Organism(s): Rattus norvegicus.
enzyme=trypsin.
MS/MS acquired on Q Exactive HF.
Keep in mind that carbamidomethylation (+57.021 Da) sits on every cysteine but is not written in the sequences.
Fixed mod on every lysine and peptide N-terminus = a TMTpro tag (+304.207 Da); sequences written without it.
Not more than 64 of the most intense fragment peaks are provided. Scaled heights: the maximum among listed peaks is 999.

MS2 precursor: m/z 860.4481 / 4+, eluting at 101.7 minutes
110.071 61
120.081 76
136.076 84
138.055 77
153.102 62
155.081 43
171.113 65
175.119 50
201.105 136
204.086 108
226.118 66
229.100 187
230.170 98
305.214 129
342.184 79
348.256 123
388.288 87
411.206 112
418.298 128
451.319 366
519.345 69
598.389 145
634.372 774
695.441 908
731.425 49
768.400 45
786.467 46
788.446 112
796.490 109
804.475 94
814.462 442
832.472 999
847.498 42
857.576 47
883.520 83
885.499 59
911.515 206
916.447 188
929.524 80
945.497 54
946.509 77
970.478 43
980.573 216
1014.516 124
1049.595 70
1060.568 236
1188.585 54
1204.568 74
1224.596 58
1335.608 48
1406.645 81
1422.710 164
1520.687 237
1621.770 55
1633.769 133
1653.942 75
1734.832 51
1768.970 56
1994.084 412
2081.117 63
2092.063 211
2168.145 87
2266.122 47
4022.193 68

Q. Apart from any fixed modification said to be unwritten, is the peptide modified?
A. Yes. On the peptide: phosphorylation on S17.

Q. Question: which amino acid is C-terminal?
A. Lysine, written K.

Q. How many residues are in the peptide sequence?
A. 23 residues.

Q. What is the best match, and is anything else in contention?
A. LTDPTPMLSSPQDKGDS(ph)PSTPFK
P(correct): 0.98
Other candidates: n/a

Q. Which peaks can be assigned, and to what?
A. 451.319 is y1 +K, 598.389 is y2 +F, 695.441 is y3 +P, 796.490 is y4 +T, 883.520 is y5 +S, 980.573 is y6 +P, 2092.063 is y13, 2266.122 is y15 +SS, 418.298 is b1 +L, 519.345 is b2 +T, 634.372 is b3 +D, 731.425 is b4 +P, 832.472 is b5 +T, 929.524 is b6 +P, 1060.568 is b7 +M, 1049.595 is y7-H3PO4, 1653.942 is y10-H3PO4, 1768.970 is y11-H3PO4, 1994.084 is y13-H3PO4, 2081.117 is y14-H3PO4, 2168.145 is y15-H3PO4, 814.462 is b5-H2O, 911.515 is b6-H2O, 804.475 is a5, 201.105 is int PM-CO, 226.118 is int PQ, 229.100 is int PM, 342.184 is int PML, 945.497 is int PQDKGD, 120.081 is imm(F), 305.214 is intact tag